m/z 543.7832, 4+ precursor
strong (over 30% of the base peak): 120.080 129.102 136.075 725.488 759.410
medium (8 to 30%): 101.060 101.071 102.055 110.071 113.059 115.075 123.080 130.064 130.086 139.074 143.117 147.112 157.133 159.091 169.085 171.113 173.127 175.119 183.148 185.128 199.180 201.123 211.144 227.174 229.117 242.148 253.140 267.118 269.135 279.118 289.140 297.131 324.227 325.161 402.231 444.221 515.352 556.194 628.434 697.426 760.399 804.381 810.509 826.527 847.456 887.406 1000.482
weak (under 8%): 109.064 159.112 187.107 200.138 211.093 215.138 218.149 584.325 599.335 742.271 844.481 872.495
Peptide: M(+15.99)RYVASYLLAALGGNSSPSAK [high]
Modified residues: oxidation on M1; Molecular formula: C95H154N26O30S; Theoretical neutral mass: 2171.1045 Da; Precursor error: -0.4 ppm; Backbone bonds with an ion: 6 of 20; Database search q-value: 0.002; Neutral mass: 2171.104 Da
Peak assignments: y_1-H2O (129.102) | y_1-NH3 (130.086) | imm Y (136.075) | y_1 (147.112) | y_2-H2O (200.138) | y_2-NH3 (201.123) | y_2 (218.149) | y_4 (402.231) | y_16-H2O++ (759.410) | y_9 (804.381) | b_7 (887.406) | b_8 (1000.482)

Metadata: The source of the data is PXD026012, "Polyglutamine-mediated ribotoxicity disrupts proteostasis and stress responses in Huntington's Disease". Organisms in this study: Homo sapiens and Mus musculus. enzyme=trypsin. Fragments with a clear isotope pattern were recalculated as singly charged ions.